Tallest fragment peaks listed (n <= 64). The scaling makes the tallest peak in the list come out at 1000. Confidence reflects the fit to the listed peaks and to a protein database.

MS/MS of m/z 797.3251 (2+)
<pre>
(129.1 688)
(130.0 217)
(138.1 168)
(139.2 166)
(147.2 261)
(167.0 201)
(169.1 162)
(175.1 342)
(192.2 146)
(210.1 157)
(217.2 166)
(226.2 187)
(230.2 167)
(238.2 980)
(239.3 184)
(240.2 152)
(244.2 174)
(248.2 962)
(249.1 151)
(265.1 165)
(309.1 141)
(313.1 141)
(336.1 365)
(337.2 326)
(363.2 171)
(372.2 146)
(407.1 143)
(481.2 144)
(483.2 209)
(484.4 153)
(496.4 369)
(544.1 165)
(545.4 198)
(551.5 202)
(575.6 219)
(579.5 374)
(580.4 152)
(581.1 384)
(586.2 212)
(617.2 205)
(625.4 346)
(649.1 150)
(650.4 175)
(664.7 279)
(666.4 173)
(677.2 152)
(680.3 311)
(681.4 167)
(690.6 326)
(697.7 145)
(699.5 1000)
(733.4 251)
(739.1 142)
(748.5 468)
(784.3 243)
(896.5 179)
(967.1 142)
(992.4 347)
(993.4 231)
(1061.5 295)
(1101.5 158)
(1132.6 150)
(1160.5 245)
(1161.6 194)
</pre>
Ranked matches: {"S[Phospho]PAVS[Phospho]PSKTSEDTK": "98%"}
Mods: phosphorylation on S1 and phosphorylation on S5
Monoisotopic mass: 1592.6372 Da
Error: -1.0 ppm
Intensity explained: 49%
Taxon: Mus musculus
Precursor neutral mass: 1592.636 Da
Residues whose order the peaks leave open: S1-P2, V4-S5, S7-K8, S10-E11
Peak labels:
* 129.1 = y1-H2O
* 147.2 = y1
* 167.0 = b2-H3PO4
* 230.2 = y2-H2O
* 238.2 = b3-H3PO4
* 248.2 = y2
* 265.1 = b2
* 336.1 = b3
* 363.2 = y3
* 579.5 = y5
* 580.4 = y5 iso1
* 581.1 = y11-H3PO4++
* 680.3 = y6
* 681.4 = y6 iso1
* 699.5 = b6
* 748.5 = precursor-H3PO4++
* 992.4 = y9
* 993.4 = y9 iso1
* 1061.5 = y10-H3PO4
* 1160.5 = y11-H3PO4
* 1161.6 = y11-H3PO4 iso1

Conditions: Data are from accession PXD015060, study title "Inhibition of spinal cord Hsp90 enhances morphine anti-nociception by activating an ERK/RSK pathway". Species: Mus musculus. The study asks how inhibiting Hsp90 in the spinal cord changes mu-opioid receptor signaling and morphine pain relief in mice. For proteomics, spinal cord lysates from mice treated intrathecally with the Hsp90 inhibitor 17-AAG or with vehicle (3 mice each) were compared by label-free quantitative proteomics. Conditions of this sample: material: spinal cord lysate; extract: SDS-PAGE gel slice, in-gel trypsin digest. The measurements were made on Orbitrap Fusion Lumos. Low-resolution MS/MS; allow 0.5 m/z on fragment masses.